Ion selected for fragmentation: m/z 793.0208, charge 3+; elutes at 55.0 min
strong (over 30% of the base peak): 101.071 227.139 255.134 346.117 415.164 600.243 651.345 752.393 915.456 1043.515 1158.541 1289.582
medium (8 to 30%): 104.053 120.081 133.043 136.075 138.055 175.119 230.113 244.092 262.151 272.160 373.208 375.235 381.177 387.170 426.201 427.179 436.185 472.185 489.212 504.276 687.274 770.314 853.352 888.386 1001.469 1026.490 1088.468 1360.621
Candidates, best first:
* [+26.0157]-DLC[+57.0215]GQSTTQAMDQYTFELSR | fairly confident, 90%
Monoisotopic mass: 2376.0362 Da; Error: +1.8 ppm; Matched intensity: 88%; Bond coverage: 16 of 19; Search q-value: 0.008; From protein: Vitamin D-binding protein (Gc, P21614); Taxon: Mus musculus; Precursor neutral mass: 2376.041 Da
Labelled peaks: 227.139 [a2]; 752.393 [y6]; 915.456 [y7]; 1158.541 [y9]; 651.345 [y5]; 1289.582 [y10]; 255.134 [b2]; 1043.515 [y8]; 415.164 [b3]; 101.071 [imm Q]; 600.243 [b5]; 346.117 [int C[+57.0215]GQ]; 1360.621 [y11]; 120.081 [imm F]; 504.276 [y4]; 104.053 [imm M]; 175.119 [y1]; 133.043 [imm C(cam)]; 244.092 [int DQ]; 136.075 [imm Y]; 375.235 [y3]; 262.151 [y2]; 1026.490 [y8-NH3]; 230.113 [int TQ]; 687.274 [b6]; 1088.468 [b10]; 472.185 [b4]; 770.314 [b7-H2O]; 387.170 [a3]

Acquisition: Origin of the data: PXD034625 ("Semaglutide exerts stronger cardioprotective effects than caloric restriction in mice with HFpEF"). The origin of the sample is Mus musculus. Aged female mice were fed a high-fat diet with angiotensin II infusion to model HFpEF, then treated with semaglutide, vehicle or pair feeding, and compared with chow controls. Left ventricle and plasma proteomes were measured. Sample conditions: material: blood plasma. The enzyme used for digestion was trypsin. Fragmentation | HCD.